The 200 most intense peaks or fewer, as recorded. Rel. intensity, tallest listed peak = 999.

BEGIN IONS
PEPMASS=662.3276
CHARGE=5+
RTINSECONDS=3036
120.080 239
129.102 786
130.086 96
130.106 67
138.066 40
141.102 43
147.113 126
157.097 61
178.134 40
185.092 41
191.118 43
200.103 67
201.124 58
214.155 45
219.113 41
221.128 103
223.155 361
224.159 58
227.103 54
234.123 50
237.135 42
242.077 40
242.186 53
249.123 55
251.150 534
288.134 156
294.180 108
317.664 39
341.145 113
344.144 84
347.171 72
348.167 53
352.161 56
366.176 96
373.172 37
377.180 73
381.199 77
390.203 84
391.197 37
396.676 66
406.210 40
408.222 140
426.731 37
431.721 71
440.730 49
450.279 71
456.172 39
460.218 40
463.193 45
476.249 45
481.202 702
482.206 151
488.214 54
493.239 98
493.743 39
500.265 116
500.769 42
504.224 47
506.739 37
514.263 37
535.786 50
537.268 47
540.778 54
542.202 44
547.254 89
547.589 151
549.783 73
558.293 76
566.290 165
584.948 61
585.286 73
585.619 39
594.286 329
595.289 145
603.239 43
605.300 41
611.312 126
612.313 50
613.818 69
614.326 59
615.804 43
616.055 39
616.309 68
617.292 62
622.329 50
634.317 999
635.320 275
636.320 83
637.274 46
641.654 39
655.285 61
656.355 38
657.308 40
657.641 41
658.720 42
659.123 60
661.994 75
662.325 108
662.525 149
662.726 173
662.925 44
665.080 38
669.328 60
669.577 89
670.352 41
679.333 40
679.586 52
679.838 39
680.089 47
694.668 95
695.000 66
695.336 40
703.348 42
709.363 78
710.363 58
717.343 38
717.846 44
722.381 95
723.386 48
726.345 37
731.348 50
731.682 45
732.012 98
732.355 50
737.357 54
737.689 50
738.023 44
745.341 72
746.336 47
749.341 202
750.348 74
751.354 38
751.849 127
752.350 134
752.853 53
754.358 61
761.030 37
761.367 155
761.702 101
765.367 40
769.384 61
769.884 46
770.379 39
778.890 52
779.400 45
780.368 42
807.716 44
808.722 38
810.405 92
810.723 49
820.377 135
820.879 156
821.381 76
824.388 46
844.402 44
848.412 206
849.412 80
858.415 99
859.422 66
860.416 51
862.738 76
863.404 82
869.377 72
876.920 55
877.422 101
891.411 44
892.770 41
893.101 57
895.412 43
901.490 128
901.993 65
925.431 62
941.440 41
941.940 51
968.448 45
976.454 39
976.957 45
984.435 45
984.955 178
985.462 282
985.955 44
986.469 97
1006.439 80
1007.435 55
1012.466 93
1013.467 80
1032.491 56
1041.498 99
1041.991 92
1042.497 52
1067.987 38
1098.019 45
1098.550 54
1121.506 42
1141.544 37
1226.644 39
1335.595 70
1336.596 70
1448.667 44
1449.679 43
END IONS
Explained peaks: [(120.08, "immonium F"), (129.10, "y1-H2O"), (130.09, "y1-NH3"), (130.11, "y1-H2O M+1"), (147.11, "y1"), (191.12, "internal FA-CO"), (201.12, "internal LS"), (219.11, "internal FA"), (221.13, "internal TF-CO"), (223.16, "a2"), (224.16, "a2 M+1"), (227.10, "internal PE"), (237.14, "internal HV"), (242.19, "internal LK"), (249.12, "internal TF"), (251.15, "b2"), (294.18, "y2"), (317.66, "y5++"), (341.15, "internal PEN"), (344.14, "internal LDD"), (348.17, "b3-H2O"), (352.16, "internal HVD"), (366.18, "b3"), (377.18, "internal GTFA"), (381.20, "b7-H2O++"), (390.20, "b7++"), (391.20, "y3-NH3"), (408.22, "y3"), (431.72, "b8-H2O++"), (440.73, "b8++"), (456.17, "internal DPEN"), (463.19, "b4-H2O"), (481.20, "b4"), (482.21, "b4 M+1"), (488.21, "internal PENF"), (493.24, "y8++"), (493.74, "y8++ M+1"), (514.26, "b9++"), (537.27, "y4"), (540.78, "b10-H2O++"), (549.78, "b10++"), (566.29, "a5"), (594.29, "b5"), (595.29, "b5 M+1"), (605.30, "b11-H2O++"), (613.82, "y10++"), (616.31, "y5-H2O"), (617.29, "y5-NH3"), (634.32, "y5"), (635.32, "y5 M+1"), (636.32, "y5 M+2"), (658.72, "p-H2O^5"), (662.33, "p^5"), (662.53, "p^5 M+1"), (662.73, "p^5 M+2"), (662.93, "p^5 M+3"), (694.67, "b18+++"), (695.00, "b18+++ M+1"), (695.34, "b18+++ M+2"), (722.38, "b6"), (723.39, "b6 M+1"), (731.35, "y6-H2O"), (737.36, "b19+++"), (737.69, "b19+++ M+1"), (738.02, "b19+++ M+2"), (749.34, "y6"), (750.35, "y6 M+1"), (751.35, "y6 M+2"), (761.03, "y19+++"), (778.89, "b14++"), (848.41, "y7"), (849.41, "y7 M+1"), (862.74, "y22+++"), (968.45, "y8-NH3"), (985.46, "y8"), (986.47, "y8 M+1"), (1032.49, "b18-H2O++"), (1041.50, "b18++"), (1041.99, "b18++ M+1"), (1042.50, "b18++ M+2"), (1098.55, "b10"), (1226.64, "y10")]
Peptide: HLDDLKGTFAQ[+0.9840]LSELHC[+57.0215]DKLHVDPENFK, probability 90% or HLDDLKGTFAQLSELHC[+57.0215]DKLHVDPENFK via the M+1 peak, probability 10%
Formula: C146H223N39O47S; Mass error: +1.1 ppm; Share of listed intensity explained: 58%; Bond coverage: 20 of 27; Measured neutral mass: 3306.602 Da

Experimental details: The sample material stems from Homo sapiens. Conditions of this sample: clinical group: histologically normal; time: fetal; material: testis; extract: basic reversed-phase peptide fractionation; method: basic reversed-phase fractionation, LTQ Orbitrap Elite; fraction: 28. Proteolytic enzyme: trypsin. Dissociation method: HCD.